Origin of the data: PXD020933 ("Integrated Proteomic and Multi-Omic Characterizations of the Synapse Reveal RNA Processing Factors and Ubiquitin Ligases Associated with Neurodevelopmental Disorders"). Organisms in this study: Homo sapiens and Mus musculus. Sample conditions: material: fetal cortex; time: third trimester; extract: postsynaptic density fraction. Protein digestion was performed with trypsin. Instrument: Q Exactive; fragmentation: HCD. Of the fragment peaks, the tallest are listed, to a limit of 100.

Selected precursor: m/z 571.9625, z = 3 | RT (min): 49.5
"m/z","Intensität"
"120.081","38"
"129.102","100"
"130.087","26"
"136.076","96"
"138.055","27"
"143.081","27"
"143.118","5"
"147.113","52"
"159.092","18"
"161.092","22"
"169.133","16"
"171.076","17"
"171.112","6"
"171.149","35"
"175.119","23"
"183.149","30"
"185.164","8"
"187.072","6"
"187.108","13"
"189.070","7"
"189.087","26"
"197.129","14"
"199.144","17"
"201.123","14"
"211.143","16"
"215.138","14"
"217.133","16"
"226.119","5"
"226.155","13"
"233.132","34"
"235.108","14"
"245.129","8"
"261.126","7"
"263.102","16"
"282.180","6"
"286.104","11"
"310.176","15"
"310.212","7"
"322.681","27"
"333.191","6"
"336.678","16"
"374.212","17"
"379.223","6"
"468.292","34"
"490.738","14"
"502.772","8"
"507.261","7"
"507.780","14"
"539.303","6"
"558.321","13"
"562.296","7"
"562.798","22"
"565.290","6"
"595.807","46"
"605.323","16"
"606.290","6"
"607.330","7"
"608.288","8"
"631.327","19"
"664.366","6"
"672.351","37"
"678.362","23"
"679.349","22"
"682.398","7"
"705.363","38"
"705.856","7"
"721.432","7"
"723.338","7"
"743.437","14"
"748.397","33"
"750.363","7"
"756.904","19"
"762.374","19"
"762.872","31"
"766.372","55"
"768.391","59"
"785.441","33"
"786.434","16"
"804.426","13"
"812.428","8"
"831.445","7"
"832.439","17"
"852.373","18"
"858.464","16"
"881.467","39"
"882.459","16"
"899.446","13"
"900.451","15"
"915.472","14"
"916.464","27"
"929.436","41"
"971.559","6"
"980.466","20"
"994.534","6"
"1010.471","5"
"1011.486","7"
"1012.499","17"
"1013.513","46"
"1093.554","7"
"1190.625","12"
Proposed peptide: AM[Oxidation]SRPILYSNW[Dioxidation]LSK (70%)
Assigned peaks: [(129.102, "y1-H2O"), (130.087, "y1-NH3"), (136.076, "Y immonium"), (147.113, "y1"), (159.092, "W immonium"), (336.678, "b6^2"), (672.351, "b6"), (721.432, "b7-CH4SO"), (748.397, "y12^2"), (766.372, "y6"), (785.441, "b7"), (929.436, "y7")]